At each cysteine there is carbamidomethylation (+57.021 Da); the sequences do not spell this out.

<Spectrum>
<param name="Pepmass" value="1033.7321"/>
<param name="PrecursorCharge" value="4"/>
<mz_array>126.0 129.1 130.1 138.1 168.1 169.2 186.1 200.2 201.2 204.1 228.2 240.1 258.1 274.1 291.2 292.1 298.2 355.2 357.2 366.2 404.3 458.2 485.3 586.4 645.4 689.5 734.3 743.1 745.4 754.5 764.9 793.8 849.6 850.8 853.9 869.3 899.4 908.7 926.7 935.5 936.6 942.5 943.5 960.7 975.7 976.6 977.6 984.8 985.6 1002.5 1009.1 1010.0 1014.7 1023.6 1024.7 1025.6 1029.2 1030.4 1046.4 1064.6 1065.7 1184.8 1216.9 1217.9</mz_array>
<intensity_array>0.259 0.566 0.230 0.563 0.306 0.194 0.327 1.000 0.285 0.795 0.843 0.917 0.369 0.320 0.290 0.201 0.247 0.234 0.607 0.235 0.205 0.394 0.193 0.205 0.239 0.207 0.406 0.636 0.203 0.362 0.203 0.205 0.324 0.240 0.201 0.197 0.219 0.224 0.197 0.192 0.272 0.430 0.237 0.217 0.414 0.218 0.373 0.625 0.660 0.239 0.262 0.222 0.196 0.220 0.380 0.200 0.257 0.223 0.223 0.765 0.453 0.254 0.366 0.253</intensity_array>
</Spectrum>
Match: not identified
Measured neutral mass: 4130.899 Da

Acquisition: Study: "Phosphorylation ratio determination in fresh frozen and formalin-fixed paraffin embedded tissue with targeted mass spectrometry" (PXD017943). Biological source: Homo sapiens. Conditions of this sample: material: fresh frozen brain tissue; clinical group: normal brain. The experiment used Orbitrap Fusion Lumos as its mass spectrometer. MS2 resolution: low (0.5 m/z tolerance).